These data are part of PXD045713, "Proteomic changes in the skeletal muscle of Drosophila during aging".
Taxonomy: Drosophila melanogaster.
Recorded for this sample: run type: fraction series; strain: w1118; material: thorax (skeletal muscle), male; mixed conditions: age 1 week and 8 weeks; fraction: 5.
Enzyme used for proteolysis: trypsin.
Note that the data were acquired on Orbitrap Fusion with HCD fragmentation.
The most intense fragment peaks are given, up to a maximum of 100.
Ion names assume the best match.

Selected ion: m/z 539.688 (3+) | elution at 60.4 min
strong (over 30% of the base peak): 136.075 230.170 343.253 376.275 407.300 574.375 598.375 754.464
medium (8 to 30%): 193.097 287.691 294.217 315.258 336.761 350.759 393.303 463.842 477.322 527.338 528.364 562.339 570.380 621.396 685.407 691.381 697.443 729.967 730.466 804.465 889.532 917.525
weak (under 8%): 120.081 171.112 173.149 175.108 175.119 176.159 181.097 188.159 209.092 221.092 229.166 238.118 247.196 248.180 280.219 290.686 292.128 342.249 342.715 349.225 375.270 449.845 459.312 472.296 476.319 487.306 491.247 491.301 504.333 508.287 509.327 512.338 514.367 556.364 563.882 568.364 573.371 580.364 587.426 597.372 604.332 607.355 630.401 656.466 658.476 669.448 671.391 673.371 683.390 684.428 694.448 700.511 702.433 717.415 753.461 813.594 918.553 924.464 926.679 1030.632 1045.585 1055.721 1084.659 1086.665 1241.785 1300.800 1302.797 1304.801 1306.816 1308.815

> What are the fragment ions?
376.28 is y_1, 491.30 is y_2, 562.34 is y_3, 691.38 is y_4, 804.47 is y_5, 1030.63 is y_7, 587.43 is b_1, 294.22 is b_1^2, 700.51 is b_2, 350.76 is b_2^2, 813.59 is b_3, 407.30 is b_3^2, 926.68 is b_4, 463.84 is b_4^2, 1055.72 is b_5, 528.36 is b_5^2, 563.88 is b_6^2, 1241.79 is b_7, 621.40 is b_7^2, 673.37 is y_4-H2O, 342.25 is b_2-NH3^2, 230.17 is whole tag

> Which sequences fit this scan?
[TMT6plex]-K[TMT6plex]LIIEADK[TMT6plex] (confidence 99%)

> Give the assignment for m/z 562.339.
Ion: y_3. m/z: 562.339. Corresponds to the last 3 residues (ADK), charge 1+.

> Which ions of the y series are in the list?
y1, y2, y3, y4, y5 and y7.